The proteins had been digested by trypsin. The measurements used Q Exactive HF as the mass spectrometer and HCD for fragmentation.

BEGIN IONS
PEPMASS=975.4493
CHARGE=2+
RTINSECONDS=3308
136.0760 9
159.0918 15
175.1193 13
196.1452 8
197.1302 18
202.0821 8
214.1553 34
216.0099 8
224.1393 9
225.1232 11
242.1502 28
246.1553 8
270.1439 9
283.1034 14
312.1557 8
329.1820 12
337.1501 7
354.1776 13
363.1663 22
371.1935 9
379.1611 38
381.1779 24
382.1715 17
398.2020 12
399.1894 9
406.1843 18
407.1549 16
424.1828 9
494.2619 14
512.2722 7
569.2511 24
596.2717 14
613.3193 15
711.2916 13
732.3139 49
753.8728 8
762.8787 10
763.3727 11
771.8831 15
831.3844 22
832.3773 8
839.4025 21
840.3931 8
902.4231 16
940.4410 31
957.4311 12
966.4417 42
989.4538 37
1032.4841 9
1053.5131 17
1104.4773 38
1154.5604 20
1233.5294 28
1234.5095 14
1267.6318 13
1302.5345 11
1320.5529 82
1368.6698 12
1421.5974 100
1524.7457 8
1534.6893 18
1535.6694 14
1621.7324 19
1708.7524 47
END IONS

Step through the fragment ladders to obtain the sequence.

Precursor m/z 975.4493, charge 2+, neutral mass 1948.884 Da.

y ions: C-terminus first, starting mass water plus a proton (19.018):
y1 175.1193: +156.1015 = R
y2 246.1553: +71.0360 = A
y3 406.1843: +160.0290 = C(+57.02)
y4 569.2511: +163.0668 = Y
y5 732.3139: +163.0628 = Y
y6 831.3844: +99.0705 = V
y7 902.4231: +71.0387 = A
y8 989.4538: +87.0307 = S
y9 1104.4773: +115.0235 = D
y10 1233.5294: +129.0521 = E
y11 1320.5529: +87.0235 = S
y12 1421.5974: +101.0445 = T
y13 1534.6893: +113.0919 = L/I
y14 1621.7324: +87.0431 = S
y15 1708.7524: +87.0200 = S
Intact peptide (MH+) less the final y ion: 241.14 = possibly L/I + Q (order not shown)

b-ion series, N-terminus onward, starting at 1.007 (a proton):
b2 242.1502: +241.1429 = possibly L/I + Q (order not shown)
b3 329.1820: +87.0318 = S

These steps get as far as <241.1429>SSLTSEDSAVYYC[Carbamidomethyl]AR, leaving the gaps open. Each L may be isoleucine.

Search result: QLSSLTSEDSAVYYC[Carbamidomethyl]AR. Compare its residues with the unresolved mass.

241.1429: QL, 241.143 by calculation
Its calculated mass is 1948.884 Da, and the precursor gives 1948.884.

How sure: 0.99
Assigned peaks:
imm Y 136.0760
y1 175.1193
a2 214.1553
b2-H2O 224.1393
b2-NH3 225.1232
b2 242.1502
y2 246.1553
b3-NH3 312.1557
b3 329.1820
b4-H2O 398.2020
b4-NH3 399.1894
y3 406.1843
b5-NH3 512.2722
y4 569.2511
b6-NH3 613.3193
y5 732.3139
y6 831.3844
y7 902.4231
p-H2O++ 966.4417
y8 989.4538
y9 1104.4773
y10 1233.5294
y11-H2O 1302.5345
y11 1320.5529
y12 1421.5974
y13 1534.6893
y14 1621.7324
y15 1708.7524